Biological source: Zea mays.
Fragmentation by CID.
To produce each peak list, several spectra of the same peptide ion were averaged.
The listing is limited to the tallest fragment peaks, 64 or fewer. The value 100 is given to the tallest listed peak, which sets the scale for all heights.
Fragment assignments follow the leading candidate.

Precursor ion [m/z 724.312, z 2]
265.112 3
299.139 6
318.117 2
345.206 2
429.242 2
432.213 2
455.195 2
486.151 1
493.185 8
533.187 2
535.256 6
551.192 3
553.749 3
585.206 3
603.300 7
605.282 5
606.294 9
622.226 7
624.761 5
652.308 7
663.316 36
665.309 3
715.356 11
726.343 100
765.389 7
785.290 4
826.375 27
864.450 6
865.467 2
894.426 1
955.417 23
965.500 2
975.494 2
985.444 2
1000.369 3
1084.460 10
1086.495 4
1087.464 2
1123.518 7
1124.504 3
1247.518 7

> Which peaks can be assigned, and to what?
663.32 [y6], 826.38 [y7], 955.42 [y8], 1084.46 [y9], 606.29 [y5], 493.19 [b4], 622.23 [b5], 1247.52 [y10], 535.26 [y4], 785.29 [b6], 551.19 [EYEE internal], 585.21 [YEEY internal], 1000.37 [b9], 318.12 [y2-NH3]

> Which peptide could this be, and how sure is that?
AEYEEYGASIC(cam)R
Posterior probability: 0.99

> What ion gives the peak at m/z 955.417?
That peak, m/z 955.417, is y8: the last 8 residues (EYGASICR), charge 1+.

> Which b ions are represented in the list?
b4, b5, b6 and b9.